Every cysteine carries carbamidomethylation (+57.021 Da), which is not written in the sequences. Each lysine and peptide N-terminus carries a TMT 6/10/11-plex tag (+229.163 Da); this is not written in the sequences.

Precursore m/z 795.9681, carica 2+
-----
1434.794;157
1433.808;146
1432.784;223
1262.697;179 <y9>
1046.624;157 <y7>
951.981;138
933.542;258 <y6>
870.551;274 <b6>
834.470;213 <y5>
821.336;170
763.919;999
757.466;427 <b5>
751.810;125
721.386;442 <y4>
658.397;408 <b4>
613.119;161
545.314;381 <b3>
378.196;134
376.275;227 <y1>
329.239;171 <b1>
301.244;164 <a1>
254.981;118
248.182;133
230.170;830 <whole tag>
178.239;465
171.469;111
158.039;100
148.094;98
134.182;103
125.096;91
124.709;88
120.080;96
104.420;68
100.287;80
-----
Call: VSEIVIGQCK, 0.99
Precursor mass error: -0.0 ppm
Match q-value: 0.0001
Organism: Felis catus
Measured neutral mass: 1589.922 Da
Order not fixed by the main ion series: S2-E3, G7-C9

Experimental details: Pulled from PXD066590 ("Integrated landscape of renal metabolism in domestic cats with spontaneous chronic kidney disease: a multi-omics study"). Taxonomy: Felis catus. Experimental condition: material: kidney medulla. Enzyme used for proteolysis: trypsin. Mass spectrometer: Orbitrap Fusion Lumos.